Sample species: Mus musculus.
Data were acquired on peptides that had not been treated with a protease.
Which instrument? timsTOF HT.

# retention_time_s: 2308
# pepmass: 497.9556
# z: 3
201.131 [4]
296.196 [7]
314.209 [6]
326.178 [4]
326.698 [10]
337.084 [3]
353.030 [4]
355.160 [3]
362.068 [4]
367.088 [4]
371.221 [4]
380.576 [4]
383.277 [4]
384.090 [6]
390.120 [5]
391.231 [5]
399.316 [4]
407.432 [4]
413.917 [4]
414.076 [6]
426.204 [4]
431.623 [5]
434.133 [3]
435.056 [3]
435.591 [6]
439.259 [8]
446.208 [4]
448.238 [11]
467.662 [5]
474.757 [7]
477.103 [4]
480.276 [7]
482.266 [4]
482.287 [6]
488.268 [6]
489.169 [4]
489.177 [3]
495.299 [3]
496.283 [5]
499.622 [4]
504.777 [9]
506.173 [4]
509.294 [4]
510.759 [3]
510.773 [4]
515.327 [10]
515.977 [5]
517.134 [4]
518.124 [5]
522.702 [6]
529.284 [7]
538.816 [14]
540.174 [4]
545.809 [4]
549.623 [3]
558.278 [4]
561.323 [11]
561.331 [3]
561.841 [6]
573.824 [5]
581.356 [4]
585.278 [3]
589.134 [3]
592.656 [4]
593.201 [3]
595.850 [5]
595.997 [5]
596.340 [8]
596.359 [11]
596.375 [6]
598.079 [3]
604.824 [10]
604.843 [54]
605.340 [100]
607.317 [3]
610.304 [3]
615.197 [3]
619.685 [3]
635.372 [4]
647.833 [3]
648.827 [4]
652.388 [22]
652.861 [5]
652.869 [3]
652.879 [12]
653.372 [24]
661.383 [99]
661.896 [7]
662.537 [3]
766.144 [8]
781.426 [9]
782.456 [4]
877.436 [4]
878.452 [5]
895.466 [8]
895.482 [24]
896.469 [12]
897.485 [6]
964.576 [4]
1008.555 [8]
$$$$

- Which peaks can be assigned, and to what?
  515.327 y4, 652.388 y5, 326.698 y5++, 781.426 y6, 895.482 y7, 448.238 y7++, 1008.555 y8, 504.777 y8++, 561.323 y9++, 604.843 y10++, 661.383 y11++, 635.372 y5-NH3, 878.452 y7-NH3, 652.869 y11-NH3++, 480.276 b9-H2O++, 296.196 int. ILS-H2O, 314.209 int. ILS, 383.277 int. RIL

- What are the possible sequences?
  GILSLINEHRILN 0.90

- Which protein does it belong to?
  Tripeptidyl-peptidase 1 (Tpp1, O89023), residues 482 to 494 (other genes whose proteins hold it: 1).

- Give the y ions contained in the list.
  y4, y5, y6, y7, y8, y9, y10 and y11.